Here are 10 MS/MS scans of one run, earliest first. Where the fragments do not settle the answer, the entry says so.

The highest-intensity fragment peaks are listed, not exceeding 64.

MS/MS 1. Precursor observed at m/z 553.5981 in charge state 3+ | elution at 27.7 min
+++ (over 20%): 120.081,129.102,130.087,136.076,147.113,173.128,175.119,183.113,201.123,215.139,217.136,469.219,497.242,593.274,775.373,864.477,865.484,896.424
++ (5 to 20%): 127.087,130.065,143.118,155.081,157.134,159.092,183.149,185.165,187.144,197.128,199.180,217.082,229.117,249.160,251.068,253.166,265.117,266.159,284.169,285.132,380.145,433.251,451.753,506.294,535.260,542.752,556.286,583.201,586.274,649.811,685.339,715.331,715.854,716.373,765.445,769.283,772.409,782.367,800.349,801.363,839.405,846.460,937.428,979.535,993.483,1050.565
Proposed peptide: EVMITFHDVGMNHK via the M+1 peak - 0.99
Molecular formula: C72H112N20O21S2
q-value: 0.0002
From protein: AB hydrolase-1 domain-containing protein (pdam_00011202, A0A3M6TSH4)
Fragment annotation: 120.081: immonium F, 129.102: y1-H2O, 130.087: y1-NH3, 147.113: y1, 201.123: a2, 229.117: b2, 266.159: y2-H2O, 284.169: y2, 285.132: y5-NH3 2+, 469.219: y8 2+, 542.752: y9 2+, 556.286: b5-H2O, 586.274: y5, 593.274: y10 2+, 649.811: y11 2+, 685.339: y6, 715.331: y12 2+, 782.367: y7-H2O, 937.428: y8

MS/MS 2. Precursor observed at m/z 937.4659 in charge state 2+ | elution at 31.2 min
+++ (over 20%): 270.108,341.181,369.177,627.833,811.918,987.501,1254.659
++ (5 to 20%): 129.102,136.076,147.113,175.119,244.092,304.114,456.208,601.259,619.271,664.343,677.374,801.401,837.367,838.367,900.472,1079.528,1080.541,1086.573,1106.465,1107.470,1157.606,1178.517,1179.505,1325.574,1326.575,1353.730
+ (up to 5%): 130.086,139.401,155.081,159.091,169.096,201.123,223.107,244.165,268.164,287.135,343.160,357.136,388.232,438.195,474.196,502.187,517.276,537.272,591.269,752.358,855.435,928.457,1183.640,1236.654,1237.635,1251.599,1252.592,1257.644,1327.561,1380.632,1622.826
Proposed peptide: YSPGDVPAVSVHFENVR via the M+1 peak - 0.99
Molecular formula: C84H125N23O26
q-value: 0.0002
Fragment annotation: 136.076: immonium Y, 155.081: int. PG, 169.096: int. PA, 175.119: y1, 223.107: a2, 244.092: int. EN, 268.164: int. VPA, 270.108: int. PGD, 343.160: int. ENV, 369.177: int. PGDV, 388.232: y3, 517.276: y4, 601.259: b6-H2O, 619.271: b6, 627.833: y11 2+, 664.343: y5, 677.374: y12 2+, 801.401: y6, 811.918: y15 2+, 855.435: y16 2+, 900.472: y7, 928.457: prec-NH3 2+, 987.501: y8, 1086.573: y9, 1157.606: y10, 1236.654: y11-H2O, 1237.635: y11-NH3, 1254.659: y11, 1353.730: y12, 1622.826: y15

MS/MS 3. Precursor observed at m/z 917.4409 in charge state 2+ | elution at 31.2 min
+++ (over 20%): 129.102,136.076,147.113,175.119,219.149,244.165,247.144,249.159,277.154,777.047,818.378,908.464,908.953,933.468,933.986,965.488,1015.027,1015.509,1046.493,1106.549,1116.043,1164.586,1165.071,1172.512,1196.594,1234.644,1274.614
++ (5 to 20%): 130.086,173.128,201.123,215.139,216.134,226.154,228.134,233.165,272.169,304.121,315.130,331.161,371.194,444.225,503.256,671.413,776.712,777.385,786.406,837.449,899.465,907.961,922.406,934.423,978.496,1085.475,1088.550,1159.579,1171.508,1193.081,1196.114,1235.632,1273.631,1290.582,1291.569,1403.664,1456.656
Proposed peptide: SKDVEN(+0.98)ILDWENNQK via the M+1 peak - 0.70; or SKDVENILDWENNQK via the M+2 peak - 0.15
Fragment annotation for the first candidate: 129.102: y1-H2O, 130.086: y1-NH3, 147.113: y1, 216.134: b2, 331.161: b3, 503.256: y4, 818.378: y6, 1015.509: b9, 1046.493: y8, 1159.579: y9, 1274.614: y10, 1403.664: y11

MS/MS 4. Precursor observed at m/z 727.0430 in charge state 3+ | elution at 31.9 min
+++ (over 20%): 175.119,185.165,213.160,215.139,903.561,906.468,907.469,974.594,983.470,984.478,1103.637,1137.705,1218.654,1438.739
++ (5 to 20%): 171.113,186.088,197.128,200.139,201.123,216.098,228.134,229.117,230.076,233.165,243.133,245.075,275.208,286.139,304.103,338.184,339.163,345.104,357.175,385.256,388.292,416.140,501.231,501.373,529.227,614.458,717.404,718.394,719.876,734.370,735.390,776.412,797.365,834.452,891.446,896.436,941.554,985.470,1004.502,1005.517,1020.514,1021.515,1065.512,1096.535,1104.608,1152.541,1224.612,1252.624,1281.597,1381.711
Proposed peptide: IVANDDLGYDEASSDLLLKK - 0.75
Fragment annotation: 185.165: a2, 213.160: b2, 275.208: y2, 286.139: int. DLG, 345.104: int. NDD, 388.292: y3, 416.140: int. ANDD, 501.373: y4, 614.458: y5, 719.876: y13 2+, 776.412: y14 2+, 891.446: y16 2+, 903.561: y8, 974.594: y9, 1103.637: y10, 1218.654: y11, 1381.711: y12, 1438.739: y13

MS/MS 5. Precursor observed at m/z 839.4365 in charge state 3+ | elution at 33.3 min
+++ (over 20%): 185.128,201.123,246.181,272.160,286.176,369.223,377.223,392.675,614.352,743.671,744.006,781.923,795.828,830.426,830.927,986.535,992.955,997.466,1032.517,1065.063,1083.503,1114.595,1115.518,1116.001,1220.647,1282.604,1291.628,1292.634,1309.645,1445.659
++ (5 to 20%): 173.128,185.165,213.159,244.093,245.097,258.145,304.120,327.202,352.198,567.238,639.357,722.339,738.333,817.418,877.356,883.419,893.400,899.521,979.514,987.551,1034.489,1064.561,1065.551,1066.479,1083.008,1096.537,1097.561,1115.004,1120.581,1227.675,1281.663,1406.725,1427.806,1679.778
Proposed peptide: TGVQ(+0.98)GLGEAC(+57.02)ISLIQSGGAVQSRPK via the M+2 peak - 0.50; or TGVQGLGEAC(+57.02)ISLIQSGGAVQSRPK via the M+3 peak - 0.40
From protein: FERM domain-containing protein (pdam_00014226, A0A3M6UGJ7)
Fragment annotation for the first candidate: 258.145: b3, 614.352: y12 2+, 899.521: y9, 979.514: y19 2+, 986.535: y10, 1064.561: y21 2+, 1065.063: y21 2+ isotope, 1097.561: y11-NH3, 1114.595: y11, 1120.581: y22-NH3 2+, 1227.675: y12, 1427.806: y14

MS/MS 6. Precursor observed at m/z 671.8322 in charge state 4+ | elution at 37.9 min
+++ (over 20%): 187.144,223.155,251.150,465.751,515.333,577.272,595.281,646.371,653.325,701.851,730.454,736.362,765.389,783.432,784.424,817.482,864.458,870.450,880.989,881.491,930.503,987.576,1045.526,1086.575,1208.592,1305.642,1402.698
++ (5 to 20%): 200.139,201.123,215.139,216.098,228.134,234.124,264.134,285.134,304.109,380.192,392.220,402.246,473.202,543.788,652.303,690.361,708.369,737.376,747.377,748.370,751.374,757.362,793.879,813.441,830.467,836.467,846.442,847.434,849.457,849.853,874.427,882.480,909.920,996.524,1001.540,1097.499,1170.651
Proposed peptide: LHENTIGVVTNSP(+15.99)PYDFHMLNLR via the M+1 peak - 0.90
Molecular formula: C119H183N33O36S
From protein: Choloylglycine hydrolase/NAAA C-terminal domain-containing protein (PMEA_00025236, A0AAU9XLV9)
Fragment annotation: 187.144: int. TI-CO, 200.139: int. LN-CO, 201.123: int. VT, 215.139: int. TI, 216.098: int. NT, 223.155: a2, 228.134: int. LN, 251.150: b2, 285.134: int. FH, 380.192: b3, 392.220: y6 2+, 402.246: y3, 465.751: y7 2+, 515.333: y4, 577.272: b5-H2O, 595.281: b5, 646.371: y5, 653.325: y10 2+, 690.361: b6-H2O, 708.369: b6, 747.377: b7-H2O, 748.370: b7-NH3, 765.389: b7, 783.432: y6, 836.467: a8, 846.442: b8-H2O, 847.434: b8-NH3, 864.458: b8, 930.503: y7, 1045.526: y8, 1208.592: y9, 1305.642: y10

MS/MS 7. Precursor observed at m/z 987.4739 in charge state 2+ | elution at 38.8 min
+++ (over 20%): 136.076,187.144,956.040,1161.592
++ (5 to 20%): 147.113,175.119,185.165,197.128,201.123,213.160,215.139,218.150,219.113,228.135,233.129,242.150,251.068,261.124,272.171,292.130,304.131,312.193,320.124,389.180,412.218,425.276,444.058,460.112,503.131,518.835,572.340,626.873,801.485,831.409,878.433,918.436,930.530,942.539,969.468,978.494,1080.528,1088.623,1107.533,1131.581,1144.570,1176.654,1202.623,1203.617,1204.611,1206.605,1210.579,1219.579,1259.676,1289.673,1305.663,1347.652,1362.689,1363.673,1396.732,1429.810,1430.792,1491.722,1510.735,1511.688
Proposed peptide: FGDYQC(+57.02)NSAMAINQILK via the M+1 peak - 0.60; or FGDYQC(+57.02)N(+0.98)SAMAINQILK - 0.10
Fragment annotation for the first candidate: 136.076: immonium Y, 147.113: y1, 292.130: a3, 320.124: b3, 1088.623: y10, 1362.689: y12

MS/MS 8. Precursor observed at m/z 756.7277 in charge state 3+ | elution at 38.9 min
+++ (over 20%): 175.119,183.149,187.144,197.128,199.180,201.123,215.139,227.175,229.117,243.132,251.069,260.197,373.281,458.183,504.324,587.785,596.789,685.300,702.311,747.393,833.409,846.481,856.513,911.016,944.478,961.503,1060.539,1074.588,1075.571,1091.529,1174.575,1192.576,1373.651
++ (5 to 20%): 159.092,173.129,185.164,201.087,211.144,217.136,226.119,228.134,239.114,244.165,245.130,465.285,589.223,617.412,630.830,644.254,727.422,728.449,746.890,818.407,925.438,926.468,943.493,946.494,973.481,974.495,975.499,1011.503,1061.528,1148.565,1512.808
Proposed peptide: GVLEN(+0.98)ELPLEINIATDQDKR - 0.55
Fragment annotation: 175.119: y1, 833.409: y7, 926.468: y16-H2O 2+, 946.494: y8, 1060.539: y9, 1512.808: y13

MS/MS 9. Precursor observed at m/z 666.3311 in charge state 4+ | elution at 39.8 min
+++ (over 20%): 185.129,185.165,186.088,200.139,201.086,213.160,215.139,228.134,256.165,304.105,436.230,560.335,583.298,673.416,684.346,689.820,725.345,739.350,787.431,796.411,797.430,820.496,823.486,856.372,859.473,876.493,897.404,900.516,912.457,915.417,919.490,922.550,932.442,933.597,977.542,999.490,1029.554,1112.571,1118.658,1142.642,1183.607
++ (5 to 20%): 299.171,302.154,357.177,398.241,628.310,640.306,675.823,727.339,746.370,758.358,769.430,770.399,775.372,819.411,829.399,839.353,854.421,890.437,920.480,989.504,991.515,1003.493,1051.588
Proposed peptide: VAEAFHNLSHAYHALSDLTFNFR via the M+2 peak - 0.99
Molecular formula: C122H174N34O34
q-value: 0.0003
Fragment annotation: 436.230: y3, 583.298: y4, 684.346: y5, 739.350: b13 2+, 797.430: y6, 829.399: b22 3+, 854.421: y22 3+, 912.457: y7, 932.442: b17 2+, 999.490: y8, 1003.493: y17 2+, 1112.571: y9, 1183.607: y10

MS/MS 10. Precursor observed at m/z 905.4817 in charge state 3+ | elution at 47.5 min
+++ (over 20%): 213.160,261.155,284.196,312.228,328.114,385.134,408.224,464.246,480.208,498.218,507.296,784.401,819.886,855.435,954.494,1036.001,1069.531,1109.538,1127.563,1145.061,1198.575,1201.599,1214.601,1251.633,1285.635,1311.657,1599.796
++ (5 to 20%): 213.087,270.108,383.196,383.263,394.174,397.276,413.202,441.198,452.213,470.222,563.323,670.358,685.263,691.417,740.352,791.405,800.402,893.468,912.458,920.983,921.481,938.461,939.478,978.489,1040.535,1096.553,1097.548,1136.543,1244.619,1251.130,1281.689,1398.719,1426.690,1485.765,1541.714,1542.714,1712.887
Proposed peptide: VIVLAFDDQINSLASSFSDKVTTSR via the M+1 peak - 0.90
Molecular formula: C119H193N31O41
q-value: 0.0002
From protein: VWFA domain-containing protein (PMEA_00008792, A0AAU9WQN1)
Fragment annotation: 213.160: b2, 284.196: int. VLA, 312.228: b3, 464.246: y4, 563.323: y5, 691.417: y6, 791.405: y15-H2O 2+, 800.402: y15 2+, 893.468: y8, 912.458: y17-NH3 2+, 920.983: y17 2+, 921.481: y17 2+ isotope, 978.489: y18 2+, 1036.001: y19 2+, 1040.535: y9, 1109.538: y20 2+, 1127.563: y10, 1136.543: y21-NH3 2+, 1145.061: y21 2+, 1201.599: y22 2+, 1214.601: y11, 1251.130: y23 2+, 1251.633: y23 2+ isotope, 1285.635: y12, 1398.719: y13, 1485.765: y14, 1599.796: y15, 1712.887: y16

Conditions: Derived from Pocillopora acuta. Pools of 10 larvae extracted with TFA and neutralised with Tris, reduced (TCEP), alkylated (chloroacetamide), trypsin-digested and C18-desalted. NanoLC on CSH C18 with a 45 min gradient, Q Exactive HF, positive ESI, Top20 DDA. Conditions of this sample: material: whole larvae (pool of 10); time: stage 4 settler. Protein cleavage by trypsin. The peptide ions were fragmented by HCD; the mass spectrometer was Q Exactive HF.